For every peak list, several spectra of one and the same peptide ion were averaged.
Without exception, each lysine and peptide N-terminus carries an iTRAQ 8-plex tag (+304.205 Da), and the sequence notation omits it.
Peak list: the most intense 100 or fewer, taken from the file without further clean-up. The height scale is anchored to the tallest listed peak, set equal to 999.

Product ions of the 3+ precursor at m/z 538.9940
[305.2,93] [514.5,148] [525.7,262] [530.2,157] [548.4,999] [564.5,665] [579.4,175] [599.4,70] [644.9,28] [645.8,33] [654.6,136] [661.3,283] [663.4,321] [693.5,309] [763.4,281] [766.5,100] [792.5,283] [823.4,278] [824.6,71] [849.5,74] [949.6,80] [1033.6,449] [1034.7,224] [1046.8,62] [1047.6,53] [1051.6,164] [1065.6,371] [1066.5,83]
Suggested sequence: LQFVGDSLK
How sure: almost certain
Modifications: only the fixed ones
Calculated mass: 1613.9602 Da
Explained intensity: 42%
Backbone bonds with an ion: 5 of 8
From protein: Uroporphyrinogen decarboxylase 1, chloroplastic (HEME1, Q93ZB6)
Residues: 173-181
Species: Arabidopsis thaliana
Identified fragments: 564.5 y2 | 766.5 y4 | 823.4 y5 | 599.4 y8^2 | 693.5 b3 | 792.5 b4 | 849.5 b5 | 1051.6 b7 | 1033.6 b7-H2O | 1034.7 b7-H2O+i

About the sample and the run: The sample was sourced from Arabidopsis thaliana. The method of fragmentation was CID. Fragments were measured at unit resolution, so match them within 0.5 m/z.